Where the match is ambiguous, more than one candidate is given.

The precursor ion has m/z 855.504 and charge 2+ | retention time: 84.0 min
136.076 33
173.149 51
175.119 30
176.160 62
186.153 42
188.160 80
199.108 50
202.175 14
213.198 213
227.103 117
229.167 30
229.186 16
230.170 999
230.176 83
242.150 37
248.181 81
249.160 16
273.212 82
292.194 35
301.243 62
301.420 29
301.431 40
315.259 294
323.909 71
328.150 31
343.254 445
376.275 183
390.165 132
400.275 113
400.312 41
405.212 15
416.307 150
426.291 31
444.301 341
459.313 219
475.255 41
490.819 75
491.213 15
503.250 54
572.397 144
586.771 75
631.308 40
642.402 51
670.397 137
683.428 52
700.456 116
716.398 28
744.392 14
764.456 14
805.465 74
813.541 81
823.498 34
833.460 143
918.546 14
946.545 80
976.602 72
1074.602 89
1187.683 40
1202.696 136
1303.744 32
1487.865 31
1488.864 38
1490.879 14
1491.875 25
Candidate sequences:
1. (+229.16)-LTPEYLQLM(+15.99)K(+229.16) (99%)
Mods: a TMT 6/10/11-plex tag on the N-terminus, oxidation on M9 and a TMT 6/10/11-plex tag on K10; Formula: C73[13C]8H134N14[15N]2O21S; Monoisotopic mass: 1708.9839 Da; Intensity explained: 71%; Observed mass: 1708.993 Da; Order not fixed by the main ion series: P3-E4
Marked peaks: {"136.076": "imm. Y", "230.170": "tag ion", "315.259": "a1", "328.150": "internal TPE", "343.254": "b1", "376.275": "y1", "390.165": "internal PEY", "405.212": "internal YLQ", "416.307": "a2", "426.291": "b2-H2O", "444.301": "b2", "459.313": "y2-CH4SO", "491.213": "internal TPEY", "503.250": "internal PEYL", "572.397": "y3-CH4SO", "631.308": "internal PEYLQ", "642.402": "a4", "670.397": "b4", "700.456": "y4-CH4SO", "744.392": "internal PEYLQL", "764.456": "y4", "805.465": "a5", "813.541": "y5-CH4SO", "823.498": "p-CH4SO^2+", "833.460": "b5", "918.546": "a6", "946.545": "b6", "976.602": "y6-CH4SO", "1074.602": "b7", "1187.683": "b8", "1202.696": "y8-CH4SO", "1303.744": "y9-CH4SO"}

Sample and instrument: Species sampled: Mus musculus. Recorded for this sample: run type: fraction series; material: hippocampus; time: 12 months of age; extract: RIPA-insoluble fraction (8 M urea, 2% SDS); tmt mix: wild type and N40K transgenic; fraction: 28. Proteolysis: trypsin. Spectra were recorded on Q Exactive HF using HCD fragmentation.